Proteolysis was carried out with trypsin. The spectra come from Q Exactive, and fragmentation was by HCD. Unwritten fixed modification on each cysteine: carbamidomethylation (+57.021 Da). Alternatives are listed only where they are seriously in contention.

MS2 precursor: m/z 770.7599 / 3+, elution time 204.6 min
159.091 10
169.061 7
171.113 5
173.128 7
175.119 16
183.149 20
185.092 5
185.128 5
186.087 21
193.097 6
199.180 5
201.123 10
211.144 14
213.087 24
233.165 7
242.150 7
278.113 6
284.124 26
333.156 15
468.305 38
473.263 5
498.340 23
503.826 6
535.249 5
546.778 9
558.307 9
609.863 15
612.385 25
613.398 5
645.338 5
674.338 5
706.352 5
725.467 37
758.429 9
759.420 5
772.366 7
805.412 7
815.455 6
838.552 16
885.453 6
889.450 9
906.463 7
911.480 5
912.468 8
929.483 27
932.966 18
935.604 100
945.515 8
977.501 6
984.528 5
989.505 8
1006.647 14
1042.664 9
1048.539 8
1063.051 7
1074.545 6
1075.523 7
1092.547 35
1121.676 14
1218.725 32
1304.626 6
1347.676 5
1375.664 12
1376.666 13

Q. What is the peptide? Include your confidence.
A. KATAWSLGNYPDAPILNPLIR [99%]

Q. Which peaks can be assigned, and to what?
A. 159.09 is W immonium, 171.11 is int. LG, 173.13 is int. SL-CO, 175.12 is y(1), 183.15 is int. PI-CO, 185.09 is int. PD-CO, 201.12 is int. SL, 211.14 is int. PI, 213.09 is int. PD, 278.11 is int. NY, 284.12 is int. PDA, 468.31 is y(8)++, 498.34 is y(4), 503.83 is y(9)++, 546.78 is b(10)++, 558.31 is b(5), 609.86 is y(11)++, 612.39 is y(5), 645.34 is b(6), 725.47 is y(6), 758.43 is b(7), 838.55 is y(7), 911.48 is b(9)-H2O, 912.47 is b(9)-NH3, 929.48 is b(9), 935.60 is y(8), 1006.65 is y(9), 1074.55 is b(10)-H2O, 1075.52 is b(10)-NH3, 1092.55 is b(10), 1121.68 is y(10), 1218.73 is y(11), 1304.63 is b(12), 1347.68 is a(13), 1375.66 is b(13), 1376.67 is b(13) isotope

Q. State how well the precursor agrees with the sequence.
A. The error is +2.0 ppm, given a calculated m/z of 770.7583.

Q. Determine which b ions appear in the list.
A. b5, b6, b7, b9, b10, b12 and b13.